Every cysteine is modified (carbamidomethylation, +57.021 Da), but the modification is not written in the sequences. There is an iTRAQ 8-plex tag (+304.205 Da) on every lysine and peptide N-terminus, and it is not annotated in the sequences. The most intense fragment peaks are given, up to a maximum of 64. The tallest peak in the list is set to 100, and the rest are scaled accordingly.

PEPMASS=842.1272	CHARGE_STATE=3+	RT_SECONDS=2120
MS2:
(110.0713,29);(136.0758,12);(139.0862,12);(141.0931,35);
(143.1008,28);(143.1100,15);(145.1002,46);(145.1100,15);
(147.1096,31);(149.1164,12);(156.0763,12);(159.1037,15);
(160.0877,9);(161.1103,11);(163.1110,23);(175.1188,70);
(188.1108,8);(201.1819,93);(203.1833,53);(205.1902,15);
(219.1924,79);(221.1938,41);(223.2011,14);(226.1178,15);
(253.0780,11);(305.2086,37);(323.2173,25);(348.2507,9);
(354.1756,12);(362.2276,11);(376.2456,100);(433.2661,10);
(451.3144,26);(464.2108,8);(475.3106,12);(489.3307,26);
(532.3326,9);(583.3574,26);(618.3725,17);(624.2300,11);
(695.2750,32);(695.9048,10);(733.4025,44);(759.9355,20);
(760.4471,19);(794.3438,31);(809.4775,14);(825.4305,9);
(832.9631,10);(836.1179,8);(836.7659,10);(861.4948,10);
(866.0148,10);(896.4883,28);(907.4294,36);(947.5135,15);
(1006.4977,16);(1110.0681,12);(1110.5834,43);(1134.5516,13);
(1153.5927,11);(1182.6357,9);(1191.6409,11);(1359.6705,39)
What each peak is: y1+ +R at 175.12, y4+ +SSD at 464.21, y5+ +C at 624.23, y6+ +A at 695.28, y7+ +V at 794.34, y8+ +I at 907.43, y9+ +V at 1006.50, y10+ +Q at 1134.55, y12+ +PQ at 1359.67, y13++ +K at 896.49, b1+ +A at 376.25, b2+ +L at 489.33, b3+ +E at 618.37, b4+ +D at 733.40, b5++ +K at 583.36, b7++ +PQ at 695.90, b8++ +Q at 759.94, b9++ +V at 809.48, b10++ +I at 866.01, a1+ at 348.25, parent-H2O+++ at 836.12, internal PQQ at 354.18
Peptide call: ALEDKPQQVIVACSSDR
Confidence: 99%
Next best: none
PTMs: only the fixed ones
Precursor mass error: +0.8 ppm
Backbone bonds with an ion: 13 of 16
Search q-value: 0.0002

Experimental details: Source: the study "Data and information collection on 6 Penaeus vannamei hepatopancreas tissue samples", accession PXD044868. The material is from Penaeus vannamei. Recorded for this sample: material: hepatopancreas; treatment: white spot syndrome virus infection; time: 12 h post infection. The proteins had been digested by trypsin. Mass spectrometer: Q Exactive HF.